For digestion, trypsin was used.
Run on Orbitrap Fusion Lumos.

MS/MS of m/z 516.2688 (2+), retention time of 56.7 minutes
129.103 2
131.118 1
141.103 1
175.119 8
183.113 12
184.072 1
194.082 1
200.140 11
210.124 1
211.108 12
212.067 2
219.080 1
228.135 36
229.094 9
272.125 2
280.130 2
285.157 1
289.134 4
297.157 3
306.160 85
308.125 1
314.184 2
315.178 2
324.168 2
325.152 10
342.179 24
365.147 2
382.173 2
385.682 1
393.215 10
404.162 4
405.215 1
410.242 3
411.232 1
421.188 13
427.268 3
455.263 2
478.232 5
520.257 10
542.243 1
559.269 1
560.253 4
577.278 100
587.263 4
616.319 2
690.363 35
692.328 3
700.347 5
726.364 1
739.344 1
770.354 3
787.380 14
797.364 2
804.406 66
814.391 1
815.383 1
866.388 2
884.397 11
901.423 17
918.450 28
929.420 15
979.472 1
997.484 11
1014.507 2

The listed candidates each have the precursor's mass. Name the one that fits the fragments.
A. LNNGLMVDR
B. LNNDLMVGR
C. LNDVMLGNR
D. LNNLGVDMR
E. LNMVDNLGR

Which one? D, LNNLGVDMR.

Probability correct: 99%
Explained peaks: 577.28 y5; 306.16 y2; 804.41 y7; 228.14 b2; 690.36 y6; 918.45 y8; 342.18 b3; 901.42 y8-NH3; 787.38 y7-NH3; 421.19 y3; 211.11 b2-NH3; 200.14 a2; 325.15 b3-NH3; 520.26 y4; 229.09 internal NN; 175.12 y1; 289.13 y2-NH3; 404.16 y3-NH3; 560.25 y5-NH3; 427.27 a4; 272.13 internal GVD; 314.18 a3; 324.17 b3-H2O; 455.26 b4; 285.16 internal NLG; 210.12 b2-H2O; 559.27 y5-H2O